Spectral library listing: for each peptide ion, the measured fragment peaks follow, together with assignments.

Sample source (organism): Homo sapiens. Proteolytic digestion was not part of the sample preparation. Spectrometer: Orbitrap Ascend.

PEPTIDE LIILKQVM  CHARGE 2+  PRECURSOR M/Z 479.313
111.044 : 6.53; 113.060 : 2.30
120.081 : 6.45; 129.102 : 18.86
131.070 : 2.57; 132.102 : 3.14
133.032 : 6.45; 133.086 : 37.23
136.076 : 3.50; 137.060 : 5.64
150.058 : 10.94 y1; 155.070 : 6.81
166.086 : 2.73; 175.097 : 2.65
177.112 : 9.72; 187.108 : 2.13
195.123 : 9.64; 199.097 : 4.04
199.181 : 100.00 a2; 200.140 : 2.61 int(QV-28)
219.134 : 1.98; 227.176 : 26.20 b2
228.135 : 3.71 int(QV); 239.102 : 2.38
239.150 : 10.71; 240.134 : 2.25
242.186 : 8.87 int(LK); 243.123 : 5.85
251.173 : 2.47; 283.175 : 6.77
287.149 : 6.08; 295.238 : 2.13
327.203 : 5.26; 331.176 : 3.06
340.260 : 6.20 b3; 355.271 : 4.90 int(ILK)
356.230 : 8.26 int(KQV); 359.174 : 6.87 y3-18
360.159 : 2.01 y3-17; 370.246 : 6.37 int(LKQ)
371.227 : 4.06; 375.201 : 3.23
377.186 : 7.42 y3; 384.224 : 3.14
427.302 : 2.18; 452.289 : 2.01
465.317 : 4.74; 466.306 : 2.03
469.313 : 7.10 int(LKQV); 483.329 : 22.73 int(ILKQ)
497.309 : 6.01; 505.281 : 27.76 y4
554.403 : 7.22; 565.374 : 4.17
582.341 : 2.12; 582.397 : 27.73
618.365 : 20.26 y5; 709.497 : 10.68 b6
714.421 : 3.81 y6-17; 728.450 : 2.57
731.450 : 49.37 y6; 808.566 : 4.91 b7
844.532 : 4.08 y7; 929.528 : 3.19
Posterior probability: 0.99

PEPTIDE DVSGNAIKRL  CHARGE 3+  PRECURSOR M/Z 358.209
120.081 : 13.00; 127.087 : 7.44
129.102 : 22.61; 133.086 : 19.46
142.086 : 11.99; 145.061 : 4.32 int(SG)
146.081 : 4.48; 147.102 : 8.77
169.097 : 6.84; 175.119 : 7.46
177.112 : 5.63; 187.108 : 100.00 a2
187.144 : 6.70; 206.102 : 5.08
212.013 : 3.83; 224.049 : 4.32
233.124 : 3.72; 234.034 : 4.44
248.653 : 7.04; 252.045 : 11.10
259.104 : 6.81 int(SGN); 266.060 : 5.29
268.039 : 6.00; 270.055 : 3.80
286.152 : 6.08; 288.203 : 11.76 y2
298.050 : 5.04; 300.714 : 5.22 y5^2+
305.675 : 3.69; 330.141 : 9.93 int(SGNA)
339.155 : 4.44; 340.061 : 4.75
340.212 : 6.26; 341.182 : 4.53
341.217 : 36.23; 342.018 : 8.06
360.029 : 3.91; 361.690 : 3.58
364.213 : 3.63; 364.706 : 4.19
379.210 : 7.10; 416.298 : 29.79 y3
421.249 : 4.55 y8-17^2+; 434.753 : 3.85
487.336 : 5.80; 496.298 : 4.78
514.263 : 7.95; 529.382 : 33.40 y4
575.009 : 7.37; 584.352 : 3.45
600.420 : 31.88 y5; 609.269 : 5.54
610.342 : 5.76; 629.413 : 4.02
642.359 : 3.40; 645.290 : 5.96
697.435 : 19.30 y6-17; 714.461 : 12.48 y6
740.383 : 7.87; 745.432 : 28.69
754.459 : 4.60 y7-17; 757.413 : 4.12
771.483 : 23.94 y7; 858.516 : 62.50 y8
Posterior probability: 0.99

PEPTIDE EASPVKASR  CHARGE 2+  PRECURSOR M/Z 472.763
110.072 : 4.31; 112.051 : 4.25
128.082 : 3.53; 129.102 : 10.09
135.027 : 5.55; 155.082 : 5.80
159.113 : 8.86; 173.092 : 6.95 a2
175.120 : 9.69 y1; 183.078 : 4.10 b2-18
190.493 : 3.49; 301.579 : 3.18
329.206 : 22.68 y6^2+; 333.189 : 6.05 y3
339.364 : 5.16; 418.630 : 4.18
455.247 : 1.16; 461.283 : 12.95 y4
560.354 : 10.28 y5; 657.406 : 34.01 y6
744.436 : 33.11 y7; 908.496 : 14.26
926.507 : 100.00; 943.536 : 87.45
Posterior probability: 0.99